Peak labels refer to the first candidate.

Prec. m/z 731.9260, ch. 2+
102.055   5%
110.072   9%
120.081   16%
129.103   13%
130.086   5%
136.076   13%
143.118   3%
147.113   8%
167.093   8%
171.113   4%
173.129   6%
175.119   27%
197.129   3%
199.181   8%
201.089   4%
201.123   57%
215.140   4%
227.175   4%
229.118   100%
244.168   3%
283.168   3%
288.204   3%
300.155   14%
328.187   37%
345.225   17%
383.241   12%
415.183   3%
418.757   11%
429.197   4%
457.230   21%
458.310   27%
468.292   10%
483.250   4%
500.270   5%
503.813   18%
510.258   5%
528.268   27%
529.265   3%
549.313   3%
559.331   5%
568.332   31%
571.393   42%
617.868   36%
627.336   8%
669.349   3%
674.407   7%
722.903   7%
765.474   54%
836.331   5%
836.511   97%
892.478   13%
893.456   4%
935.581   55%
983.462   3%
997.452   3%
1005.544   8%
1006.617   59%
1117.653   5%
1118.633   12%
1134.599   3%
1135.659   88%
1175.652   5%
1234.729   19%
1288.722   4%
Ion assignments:
229.118 b2
836.511 y7
1135.659 y10
1006.617 y9
201.123 a2
935.581 y8
765.474 y6
571.393 y5
328.187 b3
617.868 y11^2
568.332 y10^2
175.119 y1
528.268 b5
458.310 y4
457.230 b4
1234.729 y11
503.813 y9^2
345.225 y3
300.155 int VEA
383.241 y6^2
418.757 y7^2
468.292 y8^2
110.072 imm H
627.336 b6
1005.544 b9
199.181 int IL-28
674.407 y12^2
1117.653 y10-18
559.331 y10-18^2
500.270 a5
510.258 b5-18
1175.652 b11
102.055 imm E
201.089 int EA
171.113 int AV
227.175 int IL
1288.722 b12
288.204 y2
143.118 int AV-28
Assignment: DLVEAVAH[Carbamidomethyl]ILGIR (prob. 0.90)
Modifications: carbamidomethylation on H8 | Monoisotopic mass: 1461.8304 Da | Mass error: +4.8 ppm | Intensity explained: 86% | Backbone bonds with an ion: 12 of 12 | Organism: Homo sapiens

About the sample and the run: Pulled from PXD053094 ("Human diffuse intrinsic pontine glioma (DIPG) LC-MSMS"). The sample comes from Homo sapiens. Recorded for this sample: material: anti-Flag immunoprecipitate from whole-cell lysate; extract: Flag affinity pull-down, SDS-PAGE gel bands. Proteins were cut into peptides with trypsin. Fragmentation was carried out by HCD, with Q Exactive HF as the instrument.